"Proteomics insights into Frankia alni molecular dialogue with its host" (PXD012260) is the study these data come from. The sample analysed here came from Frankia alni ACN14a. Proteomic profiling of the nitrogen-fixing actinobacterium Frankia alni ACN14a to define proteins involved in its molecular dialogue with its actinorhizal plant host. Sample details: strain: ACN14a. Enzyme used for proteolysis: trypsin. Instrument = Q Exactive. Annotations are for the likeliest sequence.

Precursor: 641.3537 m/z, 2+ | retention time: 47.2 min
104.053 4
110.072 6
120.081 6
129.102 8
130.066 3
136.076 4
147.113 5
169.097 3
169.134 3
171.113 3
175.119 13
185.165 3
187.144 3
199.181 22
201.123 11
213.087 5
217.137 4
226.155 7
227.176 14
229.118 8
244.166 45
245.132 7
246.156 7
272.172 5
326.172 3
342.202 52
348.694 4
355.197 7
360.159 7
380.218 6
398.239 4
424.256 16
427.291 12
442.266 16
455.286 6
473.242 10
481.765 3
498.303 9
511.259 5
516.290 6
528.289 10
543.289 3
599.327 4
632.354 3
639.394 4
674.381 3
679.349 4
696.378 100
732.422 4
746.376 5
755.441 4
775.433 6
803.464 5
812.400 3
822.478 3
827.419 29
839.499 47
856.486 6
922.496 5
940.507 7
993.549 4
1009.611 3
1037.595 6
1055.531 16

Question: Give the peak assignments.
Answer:
104.053  M immonium
169.097  internal-PA
175.119  y_1
199.181  a_2
201.123  internal-LD-CO
217.137  internal-IM-CO
227.176  b_2
229.118  internal-LD
245.132  internal-IM
342.202  b_3
348.694  y_6 2+
360.159  internal-DIM
427.291  a_4
455.286  b_4
473.242  internal-LDIM
511.259  y_4-NH3
528.289  y_4
599.327  y_5
679.349  y_6-NH3
696.378  y_6
827.419  y_7
940.507  y_8
1055.531  y_9

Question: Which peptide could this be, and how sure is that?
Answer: LLDIMPAPQQR
Estimated confidence: 0.99
Competing matches: none in contention

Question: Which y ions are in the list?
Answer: y1, y4, y5, y6, y7, y8 and y9.

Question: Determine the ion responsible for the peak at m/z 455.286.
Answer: The ion at m/z 455.286 is b_4, corresponding to the first 4 residues (LLDI), charge 1+.

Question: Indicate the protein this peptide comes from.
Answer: Transcriptional regulator (FRAAL4602, Q0RGZ1), residues 109 to 119.